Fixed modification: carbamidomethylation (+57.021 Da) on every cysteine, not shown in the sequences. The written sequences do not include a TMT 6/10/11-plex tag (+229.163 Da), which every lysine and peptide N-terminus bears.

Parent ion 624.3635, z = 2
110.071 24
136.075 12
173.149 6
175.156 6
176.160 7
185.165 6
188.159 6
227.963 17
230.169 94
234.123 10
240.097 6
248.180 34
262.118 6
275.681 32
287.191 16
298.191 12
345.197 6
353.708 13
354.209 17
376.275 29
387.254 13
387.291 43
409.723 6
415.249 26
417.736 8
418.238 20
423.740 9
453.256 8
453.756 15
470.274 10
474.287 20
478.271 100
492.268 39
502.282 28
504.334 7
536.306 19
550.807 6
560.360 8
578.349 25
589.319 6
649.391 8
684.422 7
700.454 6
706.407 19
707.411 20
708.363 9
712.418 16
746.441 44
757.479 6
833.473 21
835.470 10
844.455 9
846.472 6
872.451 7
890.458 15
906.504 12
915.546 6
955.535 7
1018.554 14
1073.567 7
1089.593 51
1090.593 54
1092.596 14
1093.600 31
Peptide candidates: {"GQSPLCK": "very high, 99%"}
Formula: C48[13C]8H96N12[15N]2O15S | Mass error: +1.2 ppm | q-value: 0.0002 | Neutral mass: 1246.712 Da | Stretches of unproven order: none
Fragment ions: {"230.169": "cleaved tag", "287.191": "b1", "376.275": "y1", "387.254": "a2", "415.249": "b2", "474.287": "a3", "502.282": "b3", "536.306": "y2", "649.391": "y3", "684.422": "a5", "712.418": "b5", "746.441": "y4", "833.473": "y5", "844.455": "a6", "872.451": "b6"}

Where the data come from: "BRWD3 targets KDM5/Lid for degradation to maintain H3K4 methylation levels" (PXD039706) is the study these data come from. Species of origin: Drosophila melanogaster. Recorded for this sample: material: embryos; time: 18-24 h after egg laying; extract: anti-HA immunoprecipitation; mixed conditions: BRWD3-HA IP and Oregon-R control IP, 3 replicates each. Cleavage enzyme: trypsin. Measured on Orbitrap Fusion (HCD).